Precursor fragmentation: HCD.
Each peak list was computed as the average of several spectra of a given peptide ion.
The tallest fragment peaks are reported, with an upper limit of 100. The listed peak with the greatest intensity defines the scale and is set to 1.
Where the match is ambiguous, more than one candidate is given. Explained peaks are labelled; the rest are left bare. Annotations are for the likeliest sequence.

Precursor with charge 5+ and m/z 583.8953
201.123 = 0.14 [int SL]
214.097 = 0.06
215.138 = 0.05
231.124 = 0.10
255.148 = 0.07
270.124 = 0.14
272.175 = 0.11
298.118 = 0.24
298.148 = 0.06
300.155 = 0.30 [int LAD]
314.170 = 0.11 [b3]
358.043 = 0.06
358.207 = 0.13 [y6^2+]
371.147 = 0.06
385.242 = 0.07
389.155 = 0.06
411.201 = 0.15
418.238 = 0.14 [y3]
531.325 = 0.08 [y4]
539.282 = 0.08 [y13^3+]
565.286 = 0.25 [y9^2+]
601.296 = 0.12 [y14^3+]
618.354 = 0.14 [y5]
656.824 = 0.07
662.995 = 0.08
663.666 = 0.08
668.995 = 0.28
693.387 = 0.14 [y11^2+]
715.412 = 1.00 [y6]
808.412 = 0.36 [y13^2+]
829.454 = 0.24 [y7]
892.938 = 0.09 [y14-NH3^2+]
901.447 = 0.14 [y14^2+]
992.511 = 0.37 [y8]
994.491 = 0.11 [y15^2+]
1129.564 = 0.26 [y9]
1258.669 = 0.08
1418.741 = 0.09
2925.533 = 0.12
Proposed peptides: {"ALEW[+15.9949]LADIWWDDKKHYNPSLKDR": 0.90, "ALEWLADIW[+15.9949]WDDKKHYNPSLKDR": 0.10}
These differ only in where the modification sits.
PTMs: oxidation on W4
Chemical formula: C135H195N35O38
Explained intensity: 67%
Order not shown by the fragments: A1-E3, W4-I8, K21-R23